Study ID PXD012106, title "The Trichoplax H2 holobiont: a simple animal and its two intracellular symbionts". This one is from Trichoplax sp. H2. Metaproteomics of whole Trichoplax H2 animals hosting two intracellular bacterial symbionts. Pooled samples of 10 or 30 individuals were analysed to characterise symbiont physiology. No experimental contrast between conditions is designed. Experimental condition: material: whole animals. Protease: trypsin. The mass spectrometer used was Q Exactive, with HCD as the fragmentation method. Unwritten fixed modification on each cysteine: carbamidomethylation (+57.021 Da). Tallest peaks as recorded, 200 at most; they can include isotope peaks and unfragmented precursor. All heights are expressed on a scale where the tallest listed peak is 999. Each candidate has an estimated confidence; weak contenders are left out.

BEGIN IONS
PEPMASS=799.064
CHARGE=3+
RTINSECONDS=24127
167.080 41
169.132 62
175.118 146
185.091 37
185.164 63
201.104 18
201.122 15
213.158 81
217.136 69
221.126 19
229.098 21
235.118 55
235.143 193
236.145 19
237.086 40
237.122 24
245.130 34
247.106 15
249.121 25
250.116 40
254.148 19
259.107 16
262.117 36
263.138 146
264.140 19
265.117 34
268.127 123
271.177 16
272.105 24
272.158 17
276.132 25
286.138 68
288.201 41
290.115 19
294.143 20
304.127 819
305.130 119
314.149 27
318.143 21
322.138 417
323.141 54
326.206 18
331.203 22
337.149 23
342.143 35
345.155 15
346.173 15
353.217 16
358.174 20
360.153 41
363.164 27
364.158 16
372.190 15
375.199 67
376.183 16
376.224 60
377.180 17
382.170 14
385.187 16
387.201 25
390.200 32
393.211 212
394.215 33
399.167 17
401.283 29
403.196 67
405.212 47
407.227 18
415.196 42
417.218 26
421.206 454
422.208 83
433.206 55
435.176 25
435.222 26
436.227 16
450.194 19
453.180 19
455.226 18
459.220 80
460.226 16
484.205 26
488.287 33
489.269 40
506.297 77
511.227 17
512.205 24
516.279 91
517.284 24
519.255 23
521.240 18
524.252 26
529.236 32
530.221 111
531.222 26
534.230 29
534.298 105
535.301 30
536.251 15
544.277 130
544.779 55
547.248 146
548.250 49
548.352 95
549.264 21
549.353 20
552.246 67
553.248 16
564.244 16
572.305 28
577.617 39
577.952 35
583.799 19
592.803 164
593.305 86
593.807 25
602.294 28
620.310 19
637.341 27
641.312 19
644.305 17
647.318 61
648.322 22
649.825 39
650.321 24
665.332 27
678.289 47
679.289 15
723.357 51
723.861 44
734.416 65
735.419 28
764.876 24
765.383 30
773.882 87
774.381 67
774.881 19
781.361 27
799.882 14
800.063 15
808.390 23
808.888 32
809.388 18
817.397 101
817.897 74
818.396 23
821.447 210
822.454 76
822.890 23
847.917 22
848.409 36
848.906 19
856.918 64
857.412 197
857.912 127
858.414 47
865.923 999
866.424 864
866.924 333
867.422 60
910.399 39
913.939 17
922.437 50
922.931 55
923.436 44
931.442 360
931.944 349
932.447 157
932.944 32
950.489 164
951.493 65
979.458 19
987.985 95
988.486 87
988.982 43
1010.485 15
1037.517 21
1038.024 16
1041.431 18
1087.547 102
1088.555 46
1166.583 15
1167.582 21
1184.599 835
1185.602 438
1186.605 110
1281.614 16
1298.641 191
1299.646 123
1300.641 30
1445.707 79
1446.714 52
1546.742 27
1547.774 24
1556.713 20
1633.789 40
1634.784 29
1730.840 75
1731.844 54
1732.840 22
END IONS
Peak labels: 175.118 (y1 +R), 288.201 (y2 +L), 401.283 (y3 +L), 548.352 (y4 +F), 734.416 (y6 +GE), 821.447 (y7 +S), 950.489 (y8 +E), 1087.547 (y9 +H), 544.277 (y9^2), 1184.599 (y10 +P), 592.803 (y10^2), 1298.641 (y11 +N), 649.825 (y11^2), 1546.742 (y13 +TF), 773.882 (y13^2), 1633.789 (y14 +S), 817.397 (y14^2), 1730.840 (y15 +P), 865.923 (y15^2), 931.442 (y16^2 +M), 987.985 (y17^2 +I), 1037.517 (y18^2 +V), 322.138 (b3 +GTY), 421.206 (b4 +V), 665.332 (b6 +IM), 271.177 (y2-17), 1166.583 (y10-18), 1167.582 (y10-17), 583.799 (y10-18^2), 1281.614 (y11-17), 641.312 (y11-17^2), 764.876 (y13-18^2), 808.390 (y14-18^2), 808.888 (y14-17^2), 856.918 (y15-18^2), 857.412 (y15-17^2), 922.437 (y16-18^2), 304.127 (b3-18), 403.196 (b4-18), 516.279 (b5-18), 647.318 (b6-18), 1556.713 (b14-18), 294.143 (a3), 393.211 (a4), 167.080 (internal PS-18), 185.091 (internal PS), 185.164 (internal VI-28), 201.104 (internal MP-28), 213.158 (internal VI), 217.136 (internal IM-28), 221.126 (internal TF-28), 229.098 (internal MP), 235.118 (internal PH), 235.143 (internal YV-28), 237.122 (internal TY-28), 245.130 (internal IM), 247.106 (internal TY-18), 249.121 (internal TF), 262.117 (internal FN), 263.138 (internal YV), 265.117 (internal TY), 268.127 (internal PST-18), 286.138 (internal PST), 345.155 (internal TFN-18), 363.164 (internal TFN), 364.158 (internal PHE), 372.190 (internal EFL-18), 390.200 (internal EFL), 433.206 (internal PSTF), 450.194 (internal STFN), 547.248 (internal PSTFN), 644.305 (internal PSTFNP), 236.145 (internal YV-28 isotope), 264.140 (internal YV isotope), 305.130 (b3-18 isotope), 323.141 (b3 isotope), 394.215 (a4 isotope), 422.208 (b4 isotope), 517.284 (b5-18 isotope), 544.779 (y9^2 isotope), 548.250 (internal PSTFN isotope), 549.353 (y4 isotope), 593.305 (y10^2 isotope), 593.807 (y10^2 2nd isotope), 648.322 (b6-18 isotope), 650.321 (y11^2 isotope), 735.419 (y6 isotope), 765.383 (y13-18^2 isotope), 774.381 (y13^2 isotope), 774.881 (y13^2 2nd isotope), 809.388 (y14-17^2 isotope), 817.897 (y14^2 isotope), 818.396 (y14^2 2nd isotope), 822.454 (y7 isotope), 857.912 (y15-17^2 isotope), 858.414 (y15-17^2 2nd isotope), 866.424 (y15^2 isotope), 866.924 (y15^2 2nd isotope), 867.422 (y15^2 3rd isotope), 922.931 (y16-18^2 isotope), 923.436 (y16-18^2 2nd isotope), 931.944 (y16^2 isotope), 932.447 (y16^2 2nd isotope), 932.944 (y16^2 3rd isotope), 951.493 (y8 isotope), 988.486 (y17^2 isotope), 988.982 (y17^2 2nd isotope), 1038.024 (y18^2 isotope), 1088.555 (y9 isotope), 1185.602 (y10 isotope), 1186.605 (y10 2nd isotope), 1299.646 (y11 isotope), 1300.641 (y11 2nd isotope), 1634.784 (y14 isotope), 1731.844 (y15 isotope), 1732.840 (y15 2nd isotope)
Sequence: GTYVIMPSTFNPHESGEFLLR
Estimated confidence: 0.99
PTMs: none | Formula: C109H163N27O32S | Share of listed intensity explained: 83% | Cleavages seen: 16 of 20 | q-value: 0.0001 | Protein: Calpain-3 (TRIADDRAFT_63582, B3RJS5) | Precursor neutral mass: 2394.170 Da | Residues the ladder does not order: G1-Y3, T9-F10, G16-E17